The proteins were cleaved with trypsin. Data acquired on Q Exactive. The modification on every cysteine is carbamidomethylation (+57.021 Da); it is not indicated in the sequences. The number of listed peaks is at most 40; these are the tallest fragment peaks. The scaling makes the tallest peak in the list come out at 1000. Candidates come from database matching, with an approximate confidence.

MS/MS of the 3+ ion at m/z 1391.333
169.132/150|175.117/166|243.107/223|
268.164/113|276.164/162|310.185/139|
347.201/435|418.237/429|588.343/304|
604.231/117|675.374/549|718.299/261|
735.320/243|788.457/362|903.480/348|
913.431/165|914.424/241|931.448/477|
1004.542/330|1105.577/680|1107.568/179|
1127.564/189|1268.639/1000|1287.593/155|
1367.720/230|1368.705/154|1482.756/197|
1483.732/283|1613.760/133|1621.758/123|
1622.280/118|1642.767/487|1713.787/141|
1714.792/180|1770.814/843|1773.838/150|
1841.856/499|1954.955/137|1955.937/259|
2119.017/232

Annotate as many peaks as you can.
{"y12": 1268.639, "y17": 1770.814, "y11": 1105.577, "y7": 675.374, "y18": 1841.856, "y15": 1642.767, "b9": 931.448, "y3": 347.201, "y4": 418.237, "y8": 788.457, "y9": 903.480, "y10": 1004.542, "y6": 588.343, "b7-NH3": 718.299, "b7": 735.320, "b9-NH3": 914.424, "y13": 1367.720, "b3": 243.107, "y14": 1482.756, "b11": 1127.564, "y16 iso1": 1714.792, "y1": 175.117, "b9-H2O": 913.431, "y2": 276.164, "y16": 1713.787, "y19": 1954.955, "b16": 1613.760, "internal PVA": 268.164}

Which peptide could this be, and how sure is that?
ANGISYEPVPVATNAEGQQQYLAGACDVYTTDISGLAATR - almost certain, 99%

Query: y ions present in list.
y1, y2, y3, y4, y6, y7, y8, y9, y10, y11, y12, y13, y14, y15, y16, y17, y18 and y19.

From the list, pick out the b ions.
b3, b7, b9, b11 and b16.

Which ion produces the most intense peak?
m/z 1268.639 corresponds to y12, i.e. the last 12 residues (YTTDISGLAATR), charge 1+.